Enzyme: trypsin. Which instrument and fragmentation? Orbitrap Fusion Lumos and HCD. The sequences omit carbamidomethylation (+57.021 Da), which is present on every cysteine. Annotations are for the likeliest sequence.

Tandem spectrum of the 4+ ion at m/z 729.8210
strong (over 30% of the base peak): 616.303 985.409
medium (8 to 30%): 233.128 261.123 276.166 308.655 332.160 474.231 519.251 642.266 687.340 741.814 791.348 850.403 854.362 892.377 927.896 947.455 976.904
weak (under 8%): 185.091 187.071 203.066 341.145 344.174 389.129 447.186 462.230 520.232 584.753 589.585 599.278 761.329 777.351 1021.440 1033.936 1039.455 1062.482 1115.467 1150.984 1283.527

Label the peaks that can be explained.
y2 276.17
y4 462.23
y5 519.25
y6 616.30
y6++ 308.66
y7 687.34
y7++ 344.17
y8 850.40
y9 947.46
y9++ 474.23
y10 1062.48
b8 1039.46
b8++ 520.23
b9++ 584.75
b10 1283.53
b10++ 642.27
b13++ 741.81
b14++ 791.35
b16++ 892.38
b17++ 927.90
b18++ 985.41
b19++ 1033.94
b20++ 1115.47
b21++ 1150.98
y6-NH3 599.28
b8-H2O 1021.44
b18-NH3++ 976.90
internal-DA 187.07
internal-SD 203.07
internal-PY-CO 233.13
internal-PY 261.12
internal-PYA 332.16
internal-PGAD 341.15
internal-SDAD 389.13
internal-ADPY 447.19

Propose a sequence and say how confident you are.
FDADRYRDEDAAGVSDADPYAPGADTR - near certain

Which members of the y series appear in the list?
y2, y4, y5, y6, y7, y8, y9 and y10.

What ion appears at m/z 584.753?
m/z 584.753 is assigned as b9++, that is, the first 9 residues (FDADRYRDE), charge 2+.

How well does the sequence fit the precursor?
The calculated value is m/z 729.8221, and the resulting error is -1.6 ppm.